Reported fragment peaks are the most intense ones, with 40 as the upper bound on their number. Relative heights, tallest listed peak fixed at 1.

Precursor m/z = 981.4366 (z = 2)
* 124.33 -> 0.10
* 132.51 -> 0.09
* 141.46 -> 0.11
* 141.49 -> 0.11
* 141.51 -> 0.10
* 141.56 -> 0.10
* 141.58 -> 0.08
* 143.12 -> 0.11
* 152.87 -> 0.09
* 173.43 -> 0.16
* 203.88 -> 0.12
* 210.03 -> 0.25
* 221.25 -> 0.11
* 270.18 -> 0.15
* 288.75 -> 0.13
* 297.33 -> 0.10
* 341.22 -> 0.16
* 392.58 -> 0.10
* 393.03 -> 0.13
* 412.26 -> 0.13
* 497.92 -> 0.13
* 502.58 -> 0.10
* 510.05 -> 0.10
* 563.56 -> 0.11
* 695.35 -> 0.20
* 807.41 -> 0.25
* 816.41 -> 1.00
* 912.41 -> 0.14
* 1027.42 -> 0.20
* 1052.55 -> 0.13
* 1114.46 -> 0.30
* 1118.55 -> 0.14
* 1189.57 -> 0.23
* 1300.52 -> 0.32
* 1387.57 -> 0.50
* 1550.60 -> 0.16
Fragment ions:
  143.12 a2
  270.18 b3
  341.22 b4
  412.26 b5
  912.41 y7
  1027.42 y8
  1114.46 y9
  1300.52 y11
  1387.57 y12
  1550.60 y13
Putative peptide: GLVAAYSGESDSEEEQER(+6)
ID confidence: 0.90
PTMs: a heavy SILAC label on R18
Calculated monoisotopic mass: 1960.8593 Da
Precursor error: -0.4 ppm
Matched intensity: 34%
Bonds covered: 8 of 17
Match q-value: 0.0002
Organism: Homo sapiens
Order taken from the database: G1-V3, G8-E9, S12-R18

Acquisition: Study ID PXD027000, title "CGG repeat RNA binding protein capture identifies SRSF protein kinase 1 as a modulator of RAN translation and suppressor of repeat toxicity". The sample is from Homo sapiens. The sample: strain: HEK293T; material: cells; extract: FLAG pull-down of PP7-tagged RNA. Proteolysis was carried out with trypsin. Instrument used: Orbitrap Fusion. Fragmentation used: HCD.